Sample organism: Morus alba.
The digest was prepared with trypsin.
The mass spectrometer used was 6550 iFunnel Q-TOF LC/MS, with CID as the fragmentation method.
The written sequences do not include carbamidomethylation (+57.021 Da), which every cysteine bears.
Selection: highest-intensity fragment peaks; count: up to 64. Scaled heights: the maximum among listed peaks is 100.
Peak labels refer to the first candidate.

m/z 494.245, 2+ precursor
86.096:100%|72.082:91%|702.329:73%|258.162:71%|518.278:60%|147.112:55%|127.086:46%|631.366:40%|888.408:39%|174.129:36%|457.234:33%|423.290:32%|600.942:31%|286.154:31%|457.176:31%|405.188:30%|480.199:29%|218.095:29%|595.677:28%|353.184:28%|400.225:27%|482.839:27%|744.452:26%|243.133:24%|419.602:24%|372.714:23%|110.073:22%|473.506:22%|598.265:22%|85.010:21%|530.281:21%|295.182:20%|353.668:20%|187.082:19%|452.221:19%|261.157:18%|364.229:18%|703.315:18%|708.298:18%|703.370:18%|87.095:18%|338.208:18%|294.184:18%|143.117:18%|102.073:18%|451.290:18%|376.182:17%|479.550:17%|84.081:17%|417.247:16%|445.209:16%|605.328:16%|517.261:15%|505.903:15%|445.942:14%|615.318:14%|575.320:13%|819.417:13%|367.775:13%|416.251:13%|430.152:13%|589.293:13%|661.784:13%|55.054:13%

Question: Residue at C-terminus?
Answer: Residue: lysine (K).

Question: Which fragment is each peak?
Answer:
ion	m/z
y1	147.112
y2	294.184
y5	702.329
y6	888.408
b2	286.154
a2	258.162
immonium V	72.082
immonium K-NH3	84.081

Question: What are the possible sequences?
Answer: VWNMYFK
Assignment confidence: high, 90%
Lower-ranked matches: n/a

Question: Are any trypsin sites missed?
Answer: No missed sites.

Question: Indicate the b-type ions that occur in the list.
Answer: b2.

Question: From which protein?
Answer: chorismate mutase (L484_020959, W9QTD0, Morus notabilis), residues 182 to 188.

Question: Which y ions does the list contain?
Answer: y1, y2, y5 and y6.